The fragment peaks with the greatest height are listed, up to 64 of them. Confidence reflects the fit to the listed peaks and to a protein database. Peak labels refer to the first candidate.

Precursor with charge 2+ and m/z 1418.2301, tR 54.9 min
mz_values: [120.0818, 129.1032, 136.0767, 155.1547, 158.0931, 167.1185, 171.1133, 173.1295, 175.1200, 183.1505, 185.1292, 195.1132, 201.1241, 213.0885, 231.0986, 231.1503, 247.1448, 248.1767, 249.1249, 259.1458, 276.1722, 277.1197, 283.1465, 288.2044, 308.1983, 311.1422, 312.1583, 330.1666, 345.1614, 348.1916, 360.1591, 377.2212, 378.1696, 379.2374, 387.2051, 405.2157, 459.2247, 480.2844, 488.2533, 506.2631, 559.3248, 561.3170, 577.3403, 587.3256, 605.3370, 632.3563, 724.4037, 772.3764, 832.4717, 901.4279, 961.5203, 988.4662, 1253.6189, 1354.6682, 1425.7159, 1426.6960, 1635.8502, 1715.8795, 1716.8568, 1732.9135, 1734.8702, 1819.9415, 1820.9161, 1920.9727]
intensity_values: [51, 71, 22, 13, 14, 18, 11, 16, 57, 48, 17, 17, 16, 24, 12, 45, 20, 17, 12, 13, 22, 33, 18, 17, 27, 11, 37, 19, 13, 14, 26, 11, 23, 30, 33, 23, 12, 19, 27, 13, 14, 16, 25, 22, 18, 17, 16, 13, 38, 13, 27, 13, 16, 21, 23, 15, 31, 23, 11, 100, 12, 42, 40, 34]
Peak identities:
- 175.1200: y1
- 288.2044: y2
- 561.3170: y4
- 632.3563: y5
- 832.4717: y7
- 961.5203: y8
- 1253.6189: y10
- 1354.6682: y11
- 1425.7159: y12
- 1635.8502: y14
- 1732.9135: y15
- 1819.9415: y16
- 1920.9727: y17
- 276.1722: b2
- 405.2157: b3
- 506.2631: b4
- 605.3370: b5
- 158.0931: y1-NH3
- 1715.8795: y15-NH3
- 259.1458: b2-NH3
- 387.2051: b3-H2O
- 488.2533: b4-H2O
- 587.3256: b5-H2O
- 248.1767: a2
- 377.2212: a3
- 577.3403: a5
- 167.1185: internal-PP-CO
- 173.1295: internal-TV-CO
- 185.1292: internal-IA
- 195.1132: internal-PP
- 201.1241: internal-TV
- 213.0885: internal-ET-H2O
- 231.0986: internal-ET
- 247.1448: internal-VF
- 249.1249: internal-FE-CO
- 277.1197: internal-FE
- 283.1465: internal-FY-CO
- 308.1983: internal-PPI
- 311.1422: internal-FY
- 312.1583: internal-ETV-H2O
- 330.1666: internal-ETV
- 345.1614: internal-LAC(cam)
- 348.1916: internal-TVF
- 360.1591: internal-FET-H2O
- 378.1696: internal-FET
- 379.2374: internal-PPIA
- 480.2844: internal-PPIAT
- 120.0818: imm. F
- 136.0767: imm. Y
Call: KFETVFYTSPPIATYEESLAC(cam)LLR
ID confidence: 99%
Modifications: carbamidomethylation on C21 | Chemical formula: C131H199N29O39S | Monoisotopic mass: 2834.4201 Da | Precursor mass error: +9.0 ppm | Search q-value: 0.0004 | Protein: Regulator of microtubule dynamics protein 1 (CSKR_105347, A0A8T1MPV4) | Location: 148-171 | Species: Clonorchis sinensis | Neutral mass: 2834.446 Da | Order taken from the database: K1-F2, F6-Y7, P11-I12, Y15-E16, S18-L19, C21-L22

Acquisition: Organisms in this study: Rattus norvegicus and Clonorchis sinensis. Recorded for this sample: time: adult stage. Protease used: trypsin. Measurements were performed with LTQ Orbitrap Elite as the instrument.